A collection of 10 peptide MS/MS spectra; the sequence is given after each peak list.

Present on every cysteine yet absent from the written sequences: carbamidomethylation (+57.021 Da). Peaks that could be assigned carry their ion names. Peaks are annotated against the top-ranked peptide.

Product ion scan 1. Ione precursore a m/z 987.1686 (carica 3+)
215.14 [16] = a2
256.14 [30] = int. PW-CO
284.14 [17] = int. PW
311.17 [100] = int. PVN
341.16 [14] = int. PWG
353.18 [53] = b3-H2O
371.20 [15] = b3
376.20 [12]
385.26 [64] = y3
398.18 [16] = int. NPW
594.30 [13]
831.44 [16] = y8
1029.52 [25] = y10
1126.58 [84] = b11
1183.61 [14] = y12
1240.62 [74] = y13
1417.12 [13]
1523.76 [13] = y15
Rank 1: EIQAQEGISGLPVNPWGGPPTSGNSTPLR - very likely, 90%
Theoretical neutral mass: 2958.4835 Da
Share of listed intensity explained: 94%
Backbone bonds with an ion: 8 of 28
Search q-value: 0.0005

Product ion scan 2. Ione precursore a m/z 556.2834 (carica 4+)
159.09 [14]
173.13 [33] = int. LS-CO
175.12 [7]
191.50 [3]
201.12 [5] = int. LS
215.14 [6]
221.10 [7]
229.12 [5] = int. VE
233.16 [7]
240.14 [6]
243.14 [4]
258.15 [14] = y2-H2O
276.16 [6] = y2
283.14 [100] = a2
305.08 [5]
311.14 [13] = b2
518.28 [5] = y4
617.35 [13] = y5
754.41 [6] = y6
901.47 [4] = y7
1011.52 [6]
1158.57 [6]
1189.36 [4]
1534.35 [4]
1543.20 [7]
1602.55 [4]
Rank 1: YFLSRPEIGEEFHVELEK - very likely, 90%
Theoretical neutral mass: 2221.1055 Da
Share of listed intensity explained: 70%
Backbone bonds with an ion: 6 of 17
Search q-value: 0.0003

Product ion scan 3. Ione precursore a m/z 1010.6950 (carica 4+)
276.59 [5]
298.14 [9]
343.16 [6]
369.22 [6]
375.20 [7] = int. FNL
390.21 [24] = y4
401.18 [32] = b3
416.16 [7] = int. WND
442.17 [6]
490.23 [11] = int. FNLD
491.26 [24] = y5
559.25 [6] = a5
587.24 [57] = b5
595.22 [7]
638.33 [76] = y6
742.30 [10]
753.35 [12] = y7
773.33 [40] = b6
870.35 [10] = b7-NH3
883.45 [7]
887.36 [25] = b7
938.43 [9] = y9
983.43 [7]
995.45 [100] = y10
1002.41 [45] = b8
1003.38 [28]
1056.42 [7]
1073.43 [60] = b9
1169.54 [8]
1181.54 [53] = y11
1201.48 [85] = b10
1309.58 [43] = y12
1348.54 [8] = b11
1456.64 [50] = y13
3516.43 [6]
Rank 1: REDGEWNDAQFNLDSVLGNNDGHFQWGGQDFTGSAR - very likely, 90%
Theoretical neutral mass: 4038.7542 Da
Share of listed intensity explained: 88%
Backbone bonds with an ion: 17 of 35
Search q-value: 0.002

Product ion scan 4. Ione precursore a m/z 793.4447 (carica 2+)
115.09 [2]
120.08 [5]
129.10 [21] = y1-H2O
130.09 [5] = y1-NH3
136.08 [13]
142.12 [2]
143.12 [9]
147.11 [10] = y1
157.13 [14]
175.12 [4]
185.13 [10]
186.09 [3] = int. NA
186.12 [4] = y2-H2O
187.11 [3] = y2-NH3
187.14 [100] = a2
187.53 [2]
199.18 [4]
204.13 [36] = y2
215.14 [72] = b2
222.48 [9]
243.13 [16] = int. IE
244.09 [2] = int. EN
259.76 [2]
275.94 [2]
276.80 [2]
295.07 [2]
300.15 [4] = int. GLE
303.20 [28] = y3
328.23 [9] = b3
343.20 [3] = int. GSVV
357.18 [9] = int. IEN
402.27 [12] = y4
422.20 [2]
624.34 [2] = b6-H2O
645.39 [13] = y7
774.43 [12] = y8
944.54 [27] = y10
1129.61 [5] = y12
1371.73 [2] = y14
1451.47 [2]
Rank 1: TIIENAGLEGSVVVGK - near certain, 99%
Theoretical neutral mass: 1584.8723 Da
Share of listed intensity explained: 82%
Backbone bonds with an ion: 10 of 15
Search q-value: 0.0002

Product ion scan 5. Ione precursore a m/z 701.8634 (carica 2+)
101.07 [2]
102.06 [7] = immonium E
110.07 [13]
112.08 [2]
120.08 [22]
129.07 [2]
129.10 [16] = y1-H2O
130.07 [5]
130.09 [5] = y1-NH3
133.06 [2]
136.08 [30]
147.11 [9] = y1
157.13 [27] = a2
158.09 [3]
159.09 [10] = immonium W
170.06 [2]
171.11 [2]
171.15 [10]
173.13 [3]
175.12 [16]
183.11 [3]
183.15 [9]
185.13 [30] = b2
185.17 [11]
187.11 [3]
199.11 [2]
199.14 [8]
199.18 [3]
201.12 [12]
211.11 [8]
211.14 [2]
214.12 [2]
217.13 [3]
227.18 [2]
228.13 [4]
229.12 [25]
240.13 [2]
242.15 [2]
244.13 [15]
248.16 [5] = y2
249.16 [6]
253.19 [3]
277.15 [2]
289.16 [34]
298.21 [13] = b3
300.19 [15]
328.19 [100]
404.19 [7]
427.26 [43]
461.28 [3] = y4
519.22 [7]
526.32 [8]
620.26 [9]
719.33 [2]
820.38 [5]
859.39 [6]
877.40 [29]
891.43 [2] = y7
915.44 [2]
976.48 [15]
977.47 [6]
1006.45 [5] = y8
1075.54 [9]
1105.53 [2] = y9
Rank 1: ALLVDDWENVTK - near certain, 99%
Theoretical neutral mass: 1401.7140 Da
Share of listed intensity explained: 20%
Backbone bonds with an ion: 7 of 11
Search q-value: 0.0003

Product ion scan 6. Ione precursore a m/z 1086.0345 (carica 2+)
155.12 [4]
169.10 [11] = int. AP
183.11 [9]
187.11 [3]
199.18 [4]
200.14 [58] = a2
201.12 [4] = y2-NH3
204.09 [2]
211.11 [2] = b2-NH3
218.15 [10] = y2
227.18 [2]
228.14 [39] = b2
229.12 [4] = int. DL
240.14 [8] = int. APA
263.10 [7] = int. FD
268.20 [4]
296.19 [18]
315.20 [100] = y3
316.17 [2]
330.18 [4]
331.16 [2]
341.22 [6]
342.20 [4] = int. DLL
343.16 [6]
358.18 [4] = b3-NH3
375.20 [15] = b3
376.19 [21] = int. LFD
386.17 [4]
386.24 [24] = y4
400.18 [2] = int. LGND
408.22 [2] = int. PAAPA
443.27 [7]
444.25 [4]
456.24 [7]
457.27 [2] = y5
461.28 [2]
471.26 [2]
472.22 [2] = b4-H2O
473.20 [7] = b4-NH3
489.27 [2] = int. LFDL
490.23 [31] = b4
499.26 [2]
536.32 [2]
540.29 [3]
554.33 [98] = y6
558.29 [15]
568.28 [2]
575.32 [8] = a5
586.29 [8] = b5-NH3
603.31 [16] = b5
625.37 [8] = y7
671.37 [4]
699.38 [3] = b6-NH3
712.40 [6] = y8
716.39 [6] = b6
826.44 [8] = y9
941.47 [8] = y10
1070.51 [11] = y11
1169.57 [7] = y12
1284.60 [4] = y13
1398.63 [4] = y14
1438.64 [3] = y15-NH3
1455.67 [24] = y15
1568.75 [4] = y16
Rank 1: NLFDLLGNDVEDNSAPAAPAK - near certain, 99%
Theoretical neutral mass: 2170.0542 Da
Share of listed intensity explained: 83%
Backbone bonds with an ion: 18 of 20
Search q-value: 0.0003

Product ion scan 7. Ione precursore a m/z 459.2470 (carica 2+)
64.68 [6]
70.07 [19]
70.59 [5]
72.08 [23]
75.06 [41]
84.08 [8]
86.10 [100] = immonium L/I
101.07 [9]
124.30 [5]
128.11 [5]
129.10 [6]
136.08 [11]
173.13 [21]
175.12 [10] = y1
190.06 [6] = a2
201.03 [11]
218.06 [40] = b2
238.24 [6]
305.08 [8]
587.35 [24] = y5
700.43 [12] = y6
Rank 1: GCIEGILR - very likely, 90%
Theoretical neutral mass: 916.4800 Da
Share of listed intensity explained: 51%
Backbone bonds with an ion: 3 of 7
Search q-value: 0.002

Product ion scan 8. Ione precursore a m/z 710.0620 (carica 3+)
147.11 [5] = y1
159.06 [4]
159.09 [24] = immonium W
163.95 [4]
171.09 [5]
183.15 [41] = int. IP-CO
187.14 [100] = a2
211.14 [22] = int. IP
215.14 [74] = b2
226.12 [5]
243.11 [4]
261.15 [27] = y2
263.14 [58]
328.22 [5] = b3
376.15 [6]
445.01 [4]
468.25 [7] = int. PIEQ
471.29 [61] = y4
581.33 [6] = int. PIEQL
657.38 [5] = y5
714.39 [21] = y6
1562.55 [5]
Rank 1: TLIPIEQLYETIGWPLNK - very likely, 90%
Theoretical neutral mass: 2127.1616 Da
Share of listed intensity explained: 81%
Backbone bonds with an ion: 7 of 17
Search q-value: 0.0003

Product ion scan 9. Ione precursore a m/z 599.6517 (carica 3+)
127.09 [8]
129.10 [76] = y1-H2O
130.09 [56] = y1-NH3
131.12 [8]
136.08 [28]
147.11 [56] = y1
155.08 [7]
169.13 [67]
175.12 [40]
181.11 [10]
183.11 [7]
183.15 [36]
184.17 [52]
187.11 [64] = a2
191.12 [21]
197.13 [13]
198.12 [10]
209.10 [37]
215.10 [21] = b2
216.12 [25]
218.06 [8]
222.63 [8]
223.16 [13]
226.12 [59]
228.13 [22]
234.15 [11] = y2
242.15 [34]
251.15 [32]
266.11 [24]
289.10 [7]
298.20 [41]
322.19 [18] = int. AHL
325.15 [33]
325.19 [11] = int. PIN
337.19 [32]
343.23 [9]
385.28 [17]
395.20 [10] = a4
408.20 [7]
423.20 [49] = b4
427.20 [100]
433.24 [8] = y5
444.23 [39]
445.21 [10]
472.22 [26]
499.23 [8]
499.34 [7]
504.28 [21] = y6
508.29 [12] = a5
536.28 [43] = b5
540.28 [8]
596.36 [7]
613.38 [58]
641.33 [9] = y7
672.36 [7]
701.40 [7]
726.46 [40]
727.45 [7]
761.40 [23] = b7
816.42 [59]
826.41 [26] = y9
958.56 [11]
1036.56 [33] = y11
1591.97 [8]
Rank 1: DVAHLPQPINAHAGAASK - near certain, 99%
Theoretical neutral mass: 1795.9329 Da
Share of listed intensity explained: 33%
Backbone bonds with an ion: 10 of 17
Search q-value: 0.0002

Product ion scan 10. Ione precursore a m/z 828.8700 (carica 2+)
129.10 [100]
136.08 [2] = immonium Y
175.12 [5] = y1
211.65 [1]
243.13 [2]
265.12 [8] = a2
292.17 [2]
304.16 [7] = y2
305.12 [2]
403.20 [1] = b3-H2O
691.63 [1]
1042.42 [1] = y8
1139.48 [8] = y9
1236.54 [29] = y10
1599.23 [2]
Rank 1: EYKPPSEYTEEER - very likely, 90%
Theoretical neutral mass: 1655.7315 Da
Share of listed intensity explained: 36%
Backbone bonds with an ion: 5 of 12
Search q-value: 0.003

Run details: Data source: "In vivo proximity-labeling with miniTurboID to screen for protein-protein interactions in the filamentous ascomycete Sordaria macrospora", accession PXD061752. Sample organism: Sordaria macrospora. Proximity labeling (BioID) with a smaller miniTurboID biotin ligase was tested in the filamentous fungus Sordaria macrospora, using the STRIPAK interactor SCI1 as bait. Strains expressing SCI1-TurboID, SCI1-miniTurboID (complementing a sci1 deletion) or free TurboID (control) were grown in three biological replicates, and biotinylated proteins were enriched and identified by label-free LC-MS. Cleaved with trypsin. Data were collected on Q Exactive HF. Where isotope peaks gave a fragment's charge, it was converted to its singly charged m/z.